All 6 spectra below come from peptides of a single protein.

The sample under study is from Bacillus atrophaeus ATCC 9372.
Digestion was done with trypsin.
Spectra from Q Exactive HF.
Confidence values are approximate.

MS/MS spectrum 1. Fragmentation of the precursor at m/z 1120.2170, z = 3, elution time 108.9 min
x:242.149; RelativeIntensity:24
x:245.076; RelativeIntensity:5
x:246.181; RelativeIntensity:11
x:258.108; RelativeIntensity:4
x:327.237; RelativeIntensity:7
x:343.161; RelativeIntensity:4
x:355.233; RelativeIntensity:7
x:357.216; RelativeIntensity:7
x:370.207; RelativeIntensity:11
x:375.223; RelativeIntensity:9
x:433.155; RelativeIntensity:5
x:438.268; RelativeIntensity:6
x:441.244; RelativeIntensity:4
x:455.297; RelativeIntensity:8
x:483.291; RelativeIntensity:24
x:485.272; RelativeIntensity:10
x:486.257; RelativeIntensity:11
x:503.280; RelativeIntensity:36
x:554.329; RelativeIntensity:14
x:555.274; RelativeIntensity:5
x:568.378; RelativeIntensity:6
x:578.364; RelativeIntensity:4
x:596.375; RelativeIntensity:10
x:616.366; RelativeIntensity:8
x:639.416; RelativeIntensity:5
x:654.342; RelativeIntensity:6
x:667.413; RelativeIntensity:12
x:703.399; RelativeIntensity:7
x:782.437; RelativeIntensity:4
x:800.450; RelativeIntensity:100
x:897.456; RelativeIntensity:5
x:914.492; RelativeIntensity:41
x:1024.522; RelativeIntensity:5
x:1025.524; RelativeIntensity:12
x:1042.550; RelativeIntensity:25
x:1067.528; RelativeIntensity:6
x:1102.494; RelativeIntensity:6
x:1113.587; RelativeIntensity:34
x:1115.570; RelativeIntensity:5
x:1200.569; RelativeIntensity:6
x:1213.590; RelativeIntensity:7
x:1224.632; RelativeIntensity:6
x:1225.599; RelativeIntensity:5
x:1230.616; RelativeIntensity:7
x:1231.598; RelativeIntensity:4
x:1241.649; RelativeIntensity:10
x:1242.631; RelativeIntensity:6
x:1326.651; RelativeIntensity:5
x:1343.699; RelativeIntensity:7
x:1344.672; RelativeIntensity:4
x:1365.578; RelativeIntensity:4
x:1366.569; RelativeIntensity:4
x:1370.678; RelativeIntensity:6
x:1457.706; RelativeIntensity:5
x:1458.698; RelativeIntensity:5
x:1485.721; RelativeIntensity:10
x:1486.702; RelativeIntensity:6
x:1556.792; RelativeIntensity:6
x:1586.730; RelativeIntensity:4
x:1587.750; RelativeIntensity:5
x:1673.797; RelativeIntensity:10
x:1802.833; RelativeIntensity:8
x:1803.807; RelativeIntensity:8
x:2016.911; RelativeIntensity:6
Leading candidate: GALIGALAGNNDYINVESTDEQAQNPSIQEVK
How sure: 99%
Peak labels: 242.149 -> b3, 245.076 -> DE internal, 246.181 -> y2, 258.108 -> EQ internal, 327.237 -> a4, 343.161 -> NVE internal, 355.233 -> b4, 357.216 -> y3-H2O, 375.223 -> y3, 433.155 -> ESTD internal, 455.297 -> a6, 483.291 -> b6, 485.272 -> y4-H2O, 486.257 -> y4-NH3, 503.280 -> y4, 555.274 -> PSIQE internal, 568.378 -> a7, 578.364 -> b7-H2O, 596.375 -> b7, 616.366 -> y5, 639.416 -> a8, 654.342 -> PSIQEV internal, 667.413 -> b8, 703.399 -> y6, 782.437 -> y7-H2O, 800.450 -> y7, 897.456 -> y8-NH3, 914.492 -> y8, 1025.524 -> y9-NH3, 1042.550 -> y9, 1113.587 -> y10, 1213.590 -> b13-NH3, 1224.632 -> y11-NH3, 1230.616 -> b13, 1241.649 -> y11, 1326.651 -> b14-NH3, 1343.699 -> b14, 1370.678 -> y12, 1485.721 -> y13, 1556.792 -> b16, 1673.797 -> y15, 1802.833 -> y16

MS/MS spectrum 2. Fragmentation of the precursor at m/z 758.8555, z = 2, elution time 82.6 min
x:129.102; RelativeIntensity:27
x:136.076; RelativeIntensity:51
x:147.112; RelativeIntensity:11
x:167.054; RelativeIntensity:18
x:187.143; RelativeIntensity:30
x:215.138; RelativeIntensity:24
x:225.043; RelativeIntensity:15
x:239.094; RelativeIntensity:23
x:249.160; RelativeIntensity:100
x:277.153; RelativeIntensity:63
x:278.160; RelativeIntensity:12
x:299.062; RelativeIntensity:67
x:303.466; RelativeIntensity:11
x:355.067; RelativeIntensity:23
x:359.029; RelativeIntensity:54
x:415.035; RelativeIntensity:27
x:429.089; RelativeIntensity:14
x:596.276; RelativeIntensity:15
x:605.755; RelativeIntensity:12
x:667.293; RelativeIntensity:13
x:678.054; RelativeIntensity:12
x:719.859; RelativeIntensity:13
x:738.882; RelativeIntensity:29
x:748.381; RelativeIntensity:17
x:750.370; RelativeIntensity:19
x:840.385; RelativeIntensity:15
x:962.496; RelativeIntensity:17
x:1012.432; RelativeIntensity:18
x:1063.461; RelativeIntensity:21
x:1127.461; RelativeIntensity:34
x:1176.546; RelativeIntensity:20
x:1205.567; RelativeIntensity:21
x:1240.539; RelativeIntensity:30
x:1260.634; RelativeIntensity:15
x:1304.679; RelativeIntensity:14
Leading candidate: IYIDGDMITNM[+15.9949]SK
How sure: 90%
Also possible: IYIDGDM[+15.9949]ITNMSK (10%)
The peaks do not settle the modification site.
Peak labels (best match): 129.102 -> y1-H2O, 136.076 -> imm(Y), 147.112 -> y1, 249.160 -> a2, 277.153 -> b2, 596.276 -> y5, 840.385 -> y7, 1012.432 -> y9, 1063.461 -> y10-CH4SO, 1127.461 -> y10, 1176.546 -> y11-CH4SO, 1240.539 -> y11

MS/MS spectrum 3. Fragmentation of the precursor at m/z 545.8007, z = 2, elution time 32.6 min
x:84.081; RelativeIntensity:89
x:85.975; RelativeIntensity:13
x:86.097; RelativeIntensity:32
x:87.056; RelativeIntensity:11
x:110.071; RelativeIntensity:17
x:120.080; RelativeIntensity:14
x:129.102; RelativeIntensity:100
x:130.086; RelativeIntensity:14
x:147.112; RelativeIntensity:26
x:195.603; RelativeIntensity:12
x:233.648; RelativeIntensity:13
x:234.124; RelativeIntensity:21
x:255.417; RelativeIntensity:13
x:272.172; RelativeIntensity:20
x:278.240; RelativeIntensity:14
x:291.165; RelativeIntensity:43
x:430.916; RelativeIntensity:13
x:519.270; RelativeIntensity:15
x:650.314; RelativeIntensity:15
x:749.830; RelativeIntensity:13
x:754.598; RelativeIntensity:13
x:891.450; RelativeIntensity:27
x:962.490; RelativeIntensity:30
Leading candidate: KAIQMLDSGK
How sure: 99%
Peak labels: 84.081 -> imm(K-NH3), 86.097 -> imm(L/I), 129.102 -> y1-H2O, 130.086 -> y1-NH3, 147.112 -> y1, 291.165 -> y3, 519.270 -> y5, 650.314 -> y6, 891.450 -> y8, 962.490 -> y9

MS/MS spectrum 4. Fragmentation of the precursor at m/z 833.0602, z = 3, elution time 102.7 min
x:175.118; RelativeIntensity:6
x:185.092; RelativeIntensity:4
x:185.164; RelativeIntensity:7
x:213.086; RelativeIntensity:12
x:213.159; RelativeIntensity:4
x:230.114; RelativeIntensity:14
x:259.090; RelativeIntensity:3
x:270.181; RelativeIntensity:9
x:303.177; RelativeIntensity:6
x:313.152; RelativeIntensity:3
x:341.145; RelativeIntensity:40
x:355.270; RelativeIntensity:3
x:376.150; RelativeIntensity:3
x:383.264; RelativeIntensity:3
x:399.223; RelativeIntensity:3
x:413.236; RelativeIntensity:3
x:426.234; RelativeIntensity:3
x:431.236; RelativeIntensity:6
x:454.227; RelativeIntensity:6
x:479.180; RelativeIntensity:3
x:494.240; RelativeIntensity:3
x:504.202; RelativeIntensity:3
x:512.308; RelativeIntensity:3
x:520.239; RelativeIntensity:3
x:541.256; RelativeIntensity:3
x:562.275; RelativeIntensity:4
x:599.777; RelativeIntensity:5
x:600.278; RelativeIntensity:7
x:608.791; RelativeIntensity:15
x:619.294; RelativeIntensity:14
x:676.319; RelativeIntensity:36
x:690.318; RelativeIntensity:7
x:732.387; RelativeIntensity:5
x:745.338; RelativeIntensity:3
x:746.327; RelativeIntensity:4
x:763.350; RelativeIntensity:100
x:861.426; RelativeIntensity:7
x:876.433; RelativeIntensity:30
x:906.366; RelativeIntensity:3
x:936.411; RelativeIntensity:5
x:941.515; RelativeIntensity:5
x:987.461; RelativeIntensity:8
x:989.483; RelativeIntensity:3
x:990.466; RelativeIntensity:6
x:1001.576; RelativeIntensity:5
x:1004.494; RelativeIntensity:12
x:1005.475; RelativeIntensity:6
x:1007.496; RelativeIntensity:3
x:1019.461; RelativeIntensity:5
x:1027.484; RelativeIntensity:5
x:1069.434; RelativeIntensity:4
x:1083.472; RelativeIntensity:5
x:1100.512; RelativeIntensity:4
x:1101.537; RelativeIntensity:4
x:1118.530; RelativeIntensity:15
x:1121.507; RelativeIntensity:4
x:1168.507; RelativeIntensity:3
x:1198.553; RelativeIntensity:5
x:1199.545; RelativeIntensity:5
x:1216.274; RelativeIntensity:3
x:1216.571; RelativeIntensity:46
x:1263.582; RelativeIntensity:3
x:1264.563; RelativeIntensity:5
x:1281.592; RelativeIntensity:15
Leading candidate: LVGLEGYEEQYPDQLSGGMQQR
How sure: 99%
Peak labels: 175.118 -> y1, 185.092 -> PD-CO internal, 185.164 -> a2, 213.086 -> PD internal, 213.159 -> b2, 259.090 -> EE internal, 270.181 -> b3, 303.177 -> y2, 341.145 -> PDQ internal, 355.270 -> a4, 376.150 -> YPD internal, 383.264 -> b4, 399.223 -> VGLE internal, 431.236 -> y3, 454.227 -> PDQL internal, 494.240 -> y9-NH3 2+, 512.308 -> b5, 562.275 -> y4, 599.777 -> y11-H2O 2+, 600.278 -> y11-NH3 2+, 608.791 -> y11 2+, 619.294 -> y5, 676.319 -> y6, 690.318 -> y12 2+, 732.387 -> b7, 745.338 -> y7-H2O, 746.327 -> y7-NH3, 763.350 -> y7, 861.426 -> b8, 876.433 -> y8, 987.461 -> y9-NH3, 990.466 -> b9, 1004.494 -> y9, 1100.512 -> b10-H2O, 1118.530 -> b10, 1198.553 -> y11-H2O, 1199.545 -> y11-NH3, 1216.571 -> y11, 1263.582 -> b11-H2O, 1264.563 -> b11-NH3, 1281.592 -> b11

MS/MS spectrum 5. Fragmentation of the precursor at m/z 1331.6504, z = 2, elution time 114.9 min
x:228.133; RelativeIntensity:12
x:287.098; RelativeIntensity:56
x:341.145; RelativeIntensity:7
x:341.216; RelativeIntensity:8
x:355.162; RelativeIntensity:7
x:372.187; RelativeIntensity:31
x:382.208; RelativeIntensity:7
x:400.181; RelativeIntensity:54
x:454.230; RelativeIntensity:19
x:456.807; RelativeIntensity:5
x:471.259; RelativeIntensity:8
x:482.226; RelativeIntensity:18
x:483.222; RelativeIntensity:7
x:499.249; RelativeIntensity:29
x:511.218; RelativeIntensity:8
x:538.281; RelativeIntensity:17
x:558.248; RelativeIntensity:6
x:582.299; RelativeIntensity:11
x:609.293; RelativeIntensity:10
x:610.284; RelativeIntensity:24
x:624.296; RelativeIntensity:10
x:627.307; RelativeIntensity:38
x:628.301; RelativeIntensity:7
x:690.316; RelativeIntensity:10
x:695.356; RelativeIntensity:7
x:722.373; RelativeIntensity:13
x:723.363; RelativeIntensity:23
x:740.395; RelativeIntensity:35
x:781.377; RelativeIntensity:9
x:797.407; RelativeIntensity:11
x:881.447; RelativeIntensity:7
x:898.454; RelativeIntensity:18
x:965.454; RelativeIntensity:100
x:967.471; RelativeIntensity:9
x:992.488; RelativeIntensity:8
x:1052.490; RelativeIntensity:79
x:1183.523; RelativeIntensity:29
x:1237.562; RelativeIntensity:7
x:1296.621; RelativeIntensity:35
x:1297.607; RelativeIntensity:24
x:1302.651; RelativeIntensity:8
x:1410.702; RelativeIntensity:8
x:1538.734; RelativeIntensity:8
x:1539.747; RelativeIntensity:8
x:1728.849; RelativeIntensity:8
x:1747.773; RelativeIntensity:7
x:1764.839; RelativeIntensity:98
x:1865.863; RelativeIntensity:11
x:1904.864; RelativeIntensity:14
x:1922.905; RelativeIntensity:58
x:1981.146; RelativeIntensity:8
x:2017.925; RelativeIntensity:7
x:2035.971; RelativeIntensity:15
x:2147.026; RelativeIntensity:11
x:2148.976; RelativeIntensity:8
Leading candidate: DGNIVQIGTPEEILMSPSNEYVEK
How sure: 99%
Peak labels: 228.133 -> NI internal, 287.098 -> b3, 341.216 -> IVQ internal, 372.187 -> a4, 400.181 -> b4, 482.226 -> b5-NH3, 499.249 -> b5, 538.281 -> y4, 609.293 -> b6-H2O, 610.284 -> b6-NH3, 627.307 -> b6, 722.373 -> b7-H2O, 723.363 -> b7-NH3, 740.395 -> b7, 781.377 -> y6, 797.407 -> b8, 881.447 -> b9-NH3, 898.454 -> b9, 965.454 -> y8, 1052.490 -> y9, 1183.523 -> y10, 1296.621 -> y11, 1538.734 -> y13, 1539.747 -> y13 M+1, 1764.839 -> y15, 1865.863 -> y16, 1904.864 -> y17-H2O, 1922.905 -> y17, 2035.971 -> y18, 2147.026 -> y19-NH3

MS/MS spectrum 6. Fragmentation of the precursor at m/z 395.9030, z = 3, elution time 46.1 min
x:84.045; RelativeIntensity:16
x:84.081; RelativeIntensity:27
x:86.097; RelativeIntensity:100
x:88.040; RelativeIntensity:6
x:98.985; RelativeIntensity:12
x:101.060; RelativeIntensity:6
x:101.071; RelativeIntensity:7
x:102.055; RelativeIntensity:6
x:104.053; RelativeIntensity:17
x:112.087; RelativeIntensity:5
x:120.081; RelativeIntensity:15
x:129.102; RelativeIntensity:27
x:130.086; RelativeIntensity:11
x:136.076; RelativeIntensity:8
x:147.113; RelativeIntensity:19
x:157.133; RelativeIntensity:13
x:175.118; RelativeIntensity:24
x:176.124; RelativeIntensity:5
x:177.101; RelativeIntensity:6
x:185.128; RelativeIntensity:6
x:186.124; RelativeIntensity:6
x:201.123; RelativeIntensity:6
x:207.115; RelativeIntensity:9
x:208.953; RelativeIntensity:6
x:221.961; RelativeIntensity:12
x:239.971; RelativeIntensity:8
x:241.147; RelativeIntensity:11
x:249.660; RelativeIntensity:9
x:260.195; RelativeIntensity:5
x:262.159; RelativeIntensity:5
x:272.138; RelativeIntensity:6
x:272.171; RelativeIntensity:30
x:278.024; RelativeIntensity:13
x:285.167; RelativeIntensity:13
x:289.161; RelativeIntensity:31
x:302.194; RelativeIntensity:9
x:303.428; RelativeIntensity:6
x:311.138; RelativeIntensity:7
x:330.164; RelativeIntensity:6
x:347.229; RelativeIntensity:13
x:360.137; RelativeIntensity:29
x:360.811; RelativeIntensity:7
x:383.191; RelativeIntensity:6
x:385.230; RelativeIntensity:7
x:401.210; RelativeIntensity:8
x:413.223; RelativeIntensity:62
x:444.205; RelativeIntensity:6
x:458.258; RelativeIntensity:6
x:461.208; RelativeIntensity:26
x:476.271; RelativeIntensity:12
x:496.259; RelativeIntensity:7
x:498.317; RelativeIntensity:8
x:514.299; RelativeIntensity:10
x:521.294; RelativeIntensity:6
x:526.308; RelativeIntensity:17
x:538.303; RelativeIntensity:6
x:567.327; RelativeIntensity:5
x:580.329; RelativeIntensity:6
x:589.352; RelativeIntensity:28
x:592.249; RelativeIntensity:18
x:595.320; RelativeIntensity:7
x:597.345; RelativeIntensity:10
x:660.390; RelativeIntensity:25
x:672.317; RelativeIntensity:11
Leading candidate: RQQIAIESLK
How sure: 99%
Peak labels: 84.045 -> imm(E-H2O), 84.081 -> imm(K-NH3), 86.097 -> imm(L/I), 101.071 -> imm(Q), 102.055 -> imm(E), 112.087 -> imm(R-NH3), 129.102 -> y1-H2O, 130.086 -> y1-NH3, 147.113 -> y1, 207.115 -> b3 2+, 260.195 -> y2, 285.167 -> b2, 330.164 -> IES internal, 347.229 -> y3, 385.230 -> a3, 413.223 -> b3, 458.258 -> y4-H2O, 476.271 -> y4, 526.308 -> b4, 589.352 -> y5, 597.345 -> b5, 660.390 -> y6

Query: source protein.
Quaternary amine transport ATP-binding protein (BATR1942_20135, A0ABM5M468).

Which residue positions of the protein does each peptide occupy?
KAIQMLDSGK (25-34), IYIDGDMITNMSK (90-102), RQQIAIESLK (146-155), LVGLEGYEEQYPDQLSGGMQQR (156-177), DGNIVQIGTPEEILMSPSNEYVEK (245-268), GALIGALAGNNDYINVESTDEQAQNPSIQEVK (387-418).

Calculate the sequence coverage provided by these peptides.
Coverage = 111/418 residues = 27%.